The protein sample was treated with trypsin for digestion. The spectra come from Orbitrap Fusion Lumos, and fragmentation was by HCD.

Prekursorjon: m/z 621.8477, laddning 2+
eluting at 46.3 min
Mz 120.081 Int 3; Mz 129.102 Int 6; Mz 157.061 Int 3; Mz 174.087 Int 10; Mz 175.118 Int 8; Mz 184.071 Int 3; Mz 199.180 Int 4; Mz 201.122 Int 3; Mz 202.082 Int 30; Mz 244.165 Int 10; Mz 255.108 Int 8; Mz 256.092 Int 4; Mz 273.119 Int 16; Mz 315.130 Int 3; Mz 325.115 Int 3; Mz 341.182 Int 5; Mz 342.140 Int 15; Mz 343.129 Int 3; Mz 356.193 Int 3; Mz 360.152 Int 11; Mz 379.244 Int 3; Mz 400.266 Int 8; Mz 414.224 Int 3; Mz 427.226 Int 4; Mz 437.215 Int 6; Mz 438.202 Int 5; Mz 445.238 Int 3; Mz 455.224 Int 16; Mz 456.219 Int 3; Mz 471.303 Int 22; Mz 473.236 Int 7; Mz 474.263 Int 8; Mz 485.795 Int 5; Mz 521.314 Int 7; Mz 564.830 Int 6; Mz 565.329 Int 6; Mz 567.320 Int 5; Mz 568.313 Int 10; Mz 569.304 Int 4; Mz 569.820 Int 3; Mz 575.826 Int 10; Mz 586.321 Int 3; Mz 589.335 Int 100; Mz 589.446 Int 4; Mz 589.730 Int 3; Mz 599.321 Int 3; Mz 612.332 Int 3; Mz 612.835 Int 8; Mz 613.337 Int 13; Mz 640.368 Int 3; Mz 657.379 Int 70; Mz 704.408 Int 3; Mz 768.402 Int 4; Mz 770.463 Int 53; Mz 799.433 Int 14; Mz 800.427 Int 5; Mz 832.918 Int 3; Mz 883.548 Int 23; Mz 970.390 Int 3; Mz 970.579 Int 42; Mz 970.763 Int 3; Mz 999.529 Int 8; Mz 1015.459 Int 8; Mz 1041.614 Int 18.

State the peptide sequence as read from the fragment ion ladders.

From precursor m/z 621.8477 and charge 2+, the neutral mass comes to 1241.681 Da.

From the C-terminus, the y series, with water plus one proton (19.018) as its origin:
y2 244.165: +225.147 = a gap that may be K + P (this step gives no order)
y3 400.266: +156.101 = R
y4 471.303: +71.037 = A
y5 657.379: +186.076 = W
y6 770.463: +113.084 = L/I
y7 883.548: +113.085 = L/I
y8 970.579: +87.031 = S
y9 1041.614: +71.035 = A
Subtract the last y ion from the whole peptide (MH+): 201.07 = a gap that may be N + S (this step gives no order)

b series, N-terminal end first, starting from the mass of a proton (1.007):
b2 202.082: +201.075 = a gap that may be N + S (this step gives no order)
b3 273.119: +71.037 = A
b4 360.152: +87.033 = S
b5 473.236: +113.084 = L/I
b6 586.321: +113.085 = L/I
b ion 999.529: +413.208 = an unread stretch
The gap from the last b ion to the whole peptide (MH+, less water) is 225.15, which corresponds to a gap that may be K + P (this step gives no order)

Putting the steps together: {201.075}ASLLWAR{225.147}. This is not a full sequence. Each L may be isoleucine.

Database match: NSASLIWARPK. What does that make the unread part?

201.075: NS, 201.075 by calculation
225.147: PK, 225.148 by calculation
Peptide mass: 1241.688 Da (calculated).

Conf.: 90%
Interpreted peaks: y5 = 657.38; y6 = 770.46; y8 = 970.58; b2 = 202.08; y7 = 883.55; y4 = 471.30; y9 = 1041.61; b5-H2O = 455.22; b3 = 273.12; b4-H2O = 342.14; p-NH3++ = 613.34; b4 = 360.15; a2 = 174.09; y2 = 244.17; b6-H2O = 568.31; b3-H2O = 255.11; b9 = 999.53; y3 = 400.27; y9++ = 521.31; b5 = 473.24; y10++ isotope = 565.33; y1-H2O = 129.10; y10++ = 564.83; y8++ = 485.80; b3-NH3 = 256.09; b4-NH3 = 343.13; internal-WAR = 414.22; a5 = 445.24; b2-H2O = 184.07; b6 = 586.32; internal-SL = 201.12